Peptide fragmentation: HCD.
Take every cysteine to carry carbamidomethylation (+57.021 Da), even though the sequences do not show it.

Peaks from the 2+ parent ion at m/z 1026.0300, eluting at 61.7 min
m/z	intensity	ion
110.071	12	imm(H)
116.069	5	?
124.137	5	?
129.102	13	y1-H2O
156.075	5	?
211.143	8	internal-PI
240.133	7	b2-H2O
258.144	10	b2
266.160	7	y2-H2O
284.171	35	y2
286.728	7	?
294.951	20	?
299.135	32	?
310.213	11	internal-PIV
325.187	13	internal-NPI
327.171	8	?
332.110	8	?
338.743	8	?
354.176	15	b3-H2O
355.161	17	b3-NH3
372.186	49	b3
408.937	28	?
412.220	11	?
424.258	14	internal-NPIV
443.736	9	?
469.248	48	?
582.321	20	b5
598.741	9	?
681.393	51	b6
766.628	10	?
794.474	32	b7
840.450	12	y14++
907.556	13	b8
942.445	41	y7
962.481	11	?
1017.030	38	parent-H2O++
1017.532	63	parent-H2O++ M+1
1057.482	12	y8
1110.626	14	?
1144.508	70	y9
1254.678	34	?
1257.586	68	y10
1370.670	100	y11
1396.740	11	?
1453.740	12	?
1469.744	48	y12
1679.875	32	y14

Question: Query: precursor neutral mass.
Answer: The calculation (m/z − 1.00728) × 2 returns 2050.045 Da.

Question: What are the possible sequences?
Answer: {"KENPIVLLSDFYYGQHK": "highly likely", "KENPIVLLSN(+0.98)FYYGQHK": "less likely"}

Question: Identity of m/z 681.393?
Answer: Assignment for m/z 681.393: b6, i.e. the first 6 residues (KENPIV), charge 1+.

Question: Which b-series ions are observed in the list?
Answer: b2, b3, b5, b6, b7 and b8.